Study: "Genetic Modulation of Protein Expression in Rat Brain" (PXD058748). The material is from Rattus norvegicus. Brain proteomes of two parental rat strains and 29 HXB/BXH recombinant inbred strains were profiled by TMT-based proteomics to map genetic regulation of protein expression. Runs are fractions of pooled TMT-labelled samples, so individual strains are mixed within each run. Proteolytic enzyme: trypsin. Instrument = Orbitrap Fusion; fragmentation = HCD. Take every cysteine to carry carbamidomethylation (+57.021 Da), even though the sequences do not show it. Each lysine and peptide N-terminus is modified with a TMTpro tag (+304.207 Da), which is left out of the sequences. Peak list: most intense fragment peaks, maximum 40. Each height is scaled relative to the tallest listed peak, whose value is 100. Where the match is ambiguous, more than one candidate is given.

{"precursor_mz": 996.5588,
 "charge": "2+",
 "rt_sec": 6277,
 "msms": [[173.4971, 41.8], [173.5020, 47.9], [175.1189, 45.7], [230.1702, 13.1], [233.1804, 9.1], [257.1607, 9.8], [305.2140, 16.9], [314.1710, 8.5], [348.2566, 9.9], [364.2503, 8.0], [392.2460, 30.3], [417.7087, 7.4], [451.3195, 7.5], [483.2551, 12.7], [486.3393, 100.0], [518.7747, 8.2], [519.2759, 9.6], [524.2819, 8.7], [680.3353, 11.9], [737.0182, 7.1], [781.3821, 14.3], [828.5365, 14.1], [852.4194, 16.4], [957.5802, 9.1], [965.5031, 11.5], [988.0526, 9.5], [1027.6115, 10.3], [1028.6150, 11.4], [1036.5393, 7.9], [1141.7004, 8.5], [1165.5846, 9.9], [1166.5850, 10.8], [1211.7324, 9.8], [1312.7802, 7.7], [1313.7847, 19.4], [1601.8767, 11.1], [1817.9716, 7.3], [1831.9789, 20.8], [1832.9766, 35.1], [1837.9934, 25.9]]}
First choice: SCQTALAEILDVLVR
How sure: 99%
Elemental formula: C80[13C]7H151N21[15N]2O27S
Monoisotopic mass: 1991.1046 Da
Mass error: -0.8 ppm
Intensity explained: 52%
Cleavages seen: 9 of 14
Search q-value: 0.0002
Observed mass: 1991.103 Da
Residues whose order the peaks leave open: C2-Q3, I9-D11, V12-V14
Annotated peaks:
y1: 175.12
y4: 486.34
y9: 1027.61
y11: 1211.73
y12: 1312.78
b1: 392.25
b3: 680.34
b4: 781.38
b5: 852.42
b6: 965.50
b7: 1036.54
b8: 1165.58
y2-17: 257.16
a1: 364.25
a2: 524.28
parent-17^2: 988.05
int(LAE): 314.17
intact tag: 305.21
y9+i: 1028.62
b8+i: 1166.59